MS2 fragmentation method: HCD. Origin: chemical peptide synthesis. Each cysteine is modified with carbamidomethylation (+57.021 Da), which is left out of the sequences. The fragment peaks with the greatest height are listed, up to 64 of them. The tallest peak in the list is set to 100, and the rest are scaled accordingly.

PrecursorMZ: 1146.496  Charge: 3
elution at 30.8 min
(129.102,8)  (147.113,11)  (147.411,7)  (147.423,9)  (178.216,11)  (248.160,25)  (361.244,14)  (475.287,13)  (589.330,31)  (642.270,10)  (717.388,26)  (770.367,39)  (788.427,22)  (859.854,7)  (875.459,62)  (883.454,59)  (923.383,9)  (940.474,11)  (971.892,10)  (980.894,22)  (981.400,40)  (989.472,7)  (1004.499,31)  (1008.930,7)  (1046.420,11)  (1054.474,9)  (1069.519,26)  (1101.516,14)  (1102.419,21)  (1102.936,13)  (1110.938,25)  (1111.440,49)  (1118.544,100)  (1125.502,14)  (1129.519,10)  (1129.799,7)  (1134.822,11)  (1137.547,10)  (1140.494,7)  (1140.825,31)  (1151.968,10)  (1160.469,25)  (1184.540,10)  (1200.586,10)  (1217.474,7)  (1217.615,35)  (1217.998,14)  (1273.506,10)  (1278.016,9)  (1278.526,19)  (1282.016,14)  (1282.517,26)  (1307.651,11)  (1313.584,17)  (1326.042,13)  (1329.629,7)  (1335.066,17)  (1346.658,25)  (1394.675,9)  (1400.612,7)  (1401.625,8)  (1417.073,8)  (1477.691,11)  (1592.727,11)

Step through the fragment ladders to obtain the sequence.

With a charge of 3+, the precursor at m/z 1146.496 amounts to 3436.466 Da as a neutral molecule.

Beginning at water plus a proton (19.018), read the y ions from the C-terminus:
y1 147.113: +128.095 = K
y2 248.160: +101.047 = T
y3 361.244: +113.084 = L/I
y4 475.287: +114.043 = N
y5 589.330: +114.043 = N
y6 717.388: +128.058 = Q
y7 788.427: +71.039 = A
y8 875.459: +87.032 = S
y9 1004.499: +129.040 = E
y10 1118.544: +114.045 = N
y11 1217.615: +99.071 = V
y12 1346.658: +129.043 = E
y13 1477.691: +131.033 = M
y14 1592.727: +115.036 = D
Taking the last y ion from MH+ leaves 1844.75 = an unassigned stretch

b ladder from the N-terminus, baseline proton = 1.007:
b 770.367: +769.360 = an unassigned stretch
b 883.454: +113.087 = L/I
b 940.474: +57.020 = G
b 1069.519: +129.045 = E
b 1184.540: +115.021 = D
b 1313.584: +129.044 = E
b 1400.612: +87.028 = S

Between the cleavages of b 1400.612 and y 1592.727, by the precursor mass: 445.14 = an unassigned stretch

Sequence with mass gaps: (769.360 Da)LGEDES(445.14 Da)DMEVNESAQNNLTK. Mass does not tell L from I, so L stands for either.

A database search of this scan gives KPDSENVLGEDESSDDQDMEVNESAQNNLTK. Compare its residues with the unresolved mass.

Gap 769.360 -> KPDSENV (769.361)
Gap 445.14 -> SDDQ (445.144)
The peptide's calculated mass is 3436.470 Da.

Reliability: 0.99
Fragment annotation:
mz,ion
129.102,y1-H2O
147.113,y1
248.160,y2
361.244,y3
475.287,y4
589.330,y5
642.270,PDSENV internal
717.388,y6
770.367,b7
788.427,y7
875.459,y8
883.454,b8
923.383,b17(2+)
940.474,b9
971.892,b18-H2O(2+)
980.894,b18(2+)
981.400,b18(2+) M+1
1004.499,y9
1046.420,b19(2+)
1069.519,b10
1101.516,y10-NH3
1102.419,b20-NH3(2+)
1110.938,b20(2+)
1111.440,b20(2+) M+1
1118.544,y10
1140.494,precursor-H2O(3+)
1140.825,precursor-NH3(3+)
1151.968,b21-NH3(2+)
1160.469,b21(2+)
1184.540,b11
1200.586,y11-NH3
1217.615,y11
1273.506,b23-NH3(2+)
1278.016,y23(2+)
1278.526,y23(2+) M+1
1282.016,b23(2+)
1282.517,b23(2+) M+1
1313.584,b12
1326.042,y24-NH3(2+)
1329.629,y12-NH3
1346.658,y12
1400.612,b13
1401.625,b13 M+1
1477.691,y13
1592.727,y14